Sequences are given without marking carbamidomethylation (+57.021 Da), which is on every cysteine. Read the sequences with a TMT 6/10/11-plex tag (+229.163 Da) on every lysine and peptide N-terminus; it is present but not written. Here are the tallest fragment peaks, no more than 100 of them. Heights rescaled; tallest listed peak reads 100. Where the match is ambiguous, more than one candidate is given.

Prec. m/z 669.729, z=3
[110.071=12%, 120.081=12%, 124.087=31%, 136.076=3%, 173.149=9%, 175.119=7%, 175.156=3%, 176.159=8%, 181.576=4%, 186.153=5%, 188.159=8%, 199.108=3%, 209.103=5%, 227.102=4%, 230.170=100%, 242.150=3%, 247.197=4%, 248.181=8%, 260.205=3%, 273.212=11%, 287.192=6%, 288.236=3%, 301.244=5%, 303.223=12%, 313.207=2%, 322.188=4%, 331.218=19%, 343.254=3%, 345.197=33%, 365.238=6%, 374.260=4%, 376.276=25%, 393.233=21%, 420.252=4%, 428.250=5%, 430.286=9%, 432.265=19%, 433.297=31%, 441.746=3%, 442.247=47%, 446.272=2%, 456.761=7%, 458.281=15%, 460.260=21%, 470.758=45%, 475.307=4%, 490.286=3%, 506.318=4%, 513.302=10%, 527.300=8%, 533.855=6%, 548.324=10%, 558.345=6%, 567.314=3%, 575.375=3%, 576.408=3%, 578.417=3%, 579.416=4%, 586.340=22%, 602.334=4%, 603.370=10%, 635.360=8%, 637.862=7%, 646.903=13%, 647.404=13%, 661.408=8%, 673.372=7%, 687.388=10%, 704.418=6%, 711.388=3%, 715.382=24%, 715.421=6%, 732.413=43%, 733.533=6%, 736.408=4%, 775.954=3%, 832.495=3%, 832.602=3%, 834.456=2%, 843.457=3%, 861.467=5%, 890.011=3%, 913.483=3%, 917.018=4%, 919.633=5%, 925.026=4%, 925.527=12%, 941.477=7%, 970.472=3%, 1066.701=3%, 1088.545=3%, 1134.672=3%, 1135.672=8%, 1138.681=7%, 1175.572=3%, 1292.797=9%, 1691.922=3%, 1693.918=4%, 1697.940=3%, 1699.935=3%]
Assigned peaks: {"y1": 376.276, "y2": 733.533, "y3": 832.602, "y4": 919.633, "y5": 1066.701, "y5++": 533.855, "y7": 1292.797, "y7++": 646.903, "b1": 345.197, "b2": 458.281, "b3": 586.340, "b4": 715.382, "b6": 941.477, "b7": 1088.545, "b8": 1175.572, "a2": 430.286, "a3": 558.345, "a4": 687.388, "a6": 913.483, "immonium F": 120.081, "whole tag": 230.170, "y7++ isotope": 647.404}
Call: DLQEPEFSVKK, firm
Mods: only the fixed ones
Monoisotopic mass: 2006.1657 Da
Cleavages seen: 9 of 10
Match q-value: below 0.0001
Protein: Histamine N-methyltransferase (Hnmt, Q91VF2)
Position in protein: 266-276
Observed mass: 2006.165 Da
Residues the ladder does not order: P5-E6

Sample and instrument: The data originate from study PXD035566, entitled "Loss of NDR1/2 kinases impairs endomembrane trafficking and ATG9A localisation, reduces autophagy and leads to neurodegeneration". Sample source (organism): Mus musculus. Proteins were subjected to digestion with trypsin. Spectra were recorded on Orbitrap Eclipse using HCD fragmentation.